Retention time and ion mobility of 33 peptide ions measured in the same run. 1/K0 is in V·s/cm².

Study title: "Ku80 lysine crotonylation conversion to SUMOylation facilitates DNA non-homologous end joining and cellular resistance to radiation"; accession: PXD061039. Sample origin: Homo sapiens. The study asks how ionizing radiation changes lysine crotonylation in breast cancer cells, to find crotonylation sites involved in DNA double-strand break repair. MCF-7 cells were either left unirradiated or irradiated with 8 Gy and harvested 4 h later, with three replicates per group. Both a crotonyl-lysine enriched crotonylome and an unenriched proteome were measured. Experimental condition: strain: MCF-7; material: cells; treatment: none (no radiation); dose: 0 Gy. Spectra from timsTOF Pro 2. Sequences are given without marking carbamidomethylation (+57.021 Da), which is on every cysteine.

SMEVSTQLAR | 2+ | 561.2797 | 24.9 min | 0.888
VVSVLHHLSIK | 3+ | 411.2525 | 27.1 min | 0.750
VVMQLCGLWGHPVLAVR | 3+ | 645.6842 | 52.3 min | 0.928
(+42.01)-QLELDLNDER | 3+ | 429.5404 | 18.6 min | 0.745
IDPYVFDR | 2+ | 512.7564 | 36.1 min | 0.859
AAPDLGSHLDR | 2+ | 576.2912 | 22.8 min | 0.945
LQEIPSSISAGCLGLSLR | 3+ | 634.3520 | 57.2 min | 0.939
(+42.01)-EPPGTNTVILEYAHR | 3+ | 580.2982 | 33.4 min | 0.898
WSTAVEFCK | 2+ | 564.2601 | 32.7 min | 0.882
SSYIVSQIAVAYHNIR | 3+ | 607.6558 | 44.7 min | 0.905
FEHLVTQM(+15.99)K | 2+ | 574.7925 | 20.6 min | 0.899
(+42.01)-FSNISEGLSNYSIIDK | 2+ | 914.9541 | 40.9 min | 1.154
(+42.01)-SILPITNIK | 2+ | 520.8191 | 38.3 min | 0.890
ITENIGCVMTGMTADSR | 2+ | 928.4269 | 40.3 min | 1.111
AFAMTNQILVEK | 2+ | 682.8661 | 40.3 min | 1.006
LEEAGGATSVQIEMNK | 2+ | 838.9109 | 29.5 min | 1.061
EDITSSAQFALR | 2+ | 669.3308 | 36.4 min | 0.953
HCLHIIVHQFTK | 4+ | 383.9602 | 22.5 min | 0.780
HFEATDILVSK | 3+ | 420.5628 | 23.3 min | 0.795
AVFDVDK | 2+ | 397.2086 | 24.8 min | 0.755
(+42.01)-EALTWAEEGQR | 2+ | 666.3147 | 24.0 min | 0.946
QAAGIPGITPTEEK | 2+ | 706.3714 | 25.3 min | 1.010
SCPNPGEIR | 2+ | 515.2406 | 15.8 min | 0.860
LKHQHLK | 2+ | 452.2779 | 10.8 min | 0.709
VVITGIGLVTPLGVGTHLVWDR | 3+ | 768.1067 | 57.9 min | 0.958
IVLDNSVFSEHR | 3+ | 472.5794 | 33.7 min | 0.804
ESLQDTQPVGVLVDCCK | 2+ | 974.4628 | 38.6 min | 1.160
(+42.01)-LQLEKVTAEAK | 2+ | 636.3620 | 24.8 min | 0.980
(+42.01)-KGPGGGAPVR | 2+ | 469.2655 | 16.3 min | 0.822
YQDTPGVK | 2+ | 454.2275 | 13.2 min | 0.811
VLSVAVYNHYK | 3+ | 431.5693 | 27.5 min | 0.805
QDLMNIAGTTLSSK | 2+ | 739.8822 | 41.0 min | 1.053
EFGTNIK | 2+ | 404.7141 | 20.3 min | 0.772